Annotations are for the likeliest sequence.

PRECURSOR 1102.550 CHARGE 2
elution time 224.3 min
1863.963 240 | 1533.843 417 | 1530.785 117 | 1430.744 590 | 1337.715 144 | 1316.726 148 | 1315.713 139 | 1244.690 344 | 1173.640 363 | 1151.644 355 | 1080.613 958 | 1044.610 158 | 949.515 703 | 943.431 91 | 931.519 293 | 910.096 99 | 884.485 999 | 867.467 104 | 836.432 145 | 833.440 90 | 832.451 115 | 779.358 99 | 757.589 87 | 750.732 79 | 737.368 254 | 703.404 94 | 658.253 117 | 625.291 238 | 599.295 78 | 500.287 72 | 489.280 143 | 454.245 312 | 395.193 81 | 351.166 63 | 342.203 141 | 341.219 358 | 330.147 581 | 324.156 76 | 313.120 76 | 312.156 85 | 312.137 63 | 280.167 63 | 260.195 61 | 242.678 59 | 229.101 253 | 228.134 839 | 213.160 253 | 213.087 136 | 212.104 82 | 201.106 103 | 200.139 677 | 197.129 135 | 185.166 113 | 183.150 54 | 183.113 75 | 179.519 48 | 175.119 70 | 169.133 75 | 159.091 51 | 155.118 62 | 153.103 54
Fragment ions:
y1	175.12
y5	489.28
b7-NH3	658.25
y7	703.40
y8	832.45
y9	931.52
y10	1044.61
y11	1173.64
y12	1244.69
y13	1315.71
y13 iso1	1316.73
y14	1430.74
Assignment: VGMASDNVDAAELVETIAATAR
Confidence: 90%
Modifications: none
Formula: C91H154N26O35S
Intensity explained: 20%
From protein: Pyridoxal-dependent decarboxylase domain-containing protein 1 (PDXDC1, Q6P996)
Residues: 576-597
Species: Homo sapiens
Residues whose order the peaks leave open: V1-V8, T16-I17, A18-A21

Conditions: The origin of the sample is Homo sapiens. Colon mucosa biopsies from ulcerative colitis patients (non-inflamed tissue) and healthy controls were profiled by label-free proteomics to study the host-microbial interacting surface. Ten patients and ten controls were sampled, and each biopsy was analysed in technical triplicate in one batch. Experimental condition: material: colon mucosa biopsy (sigmoid); clinical group: ulcerative colitis (non-inflamed tissue); method: nanoLC C18, Q Exactive Plus, positive DDA, label-free. MS/MS fragmentation: HCD.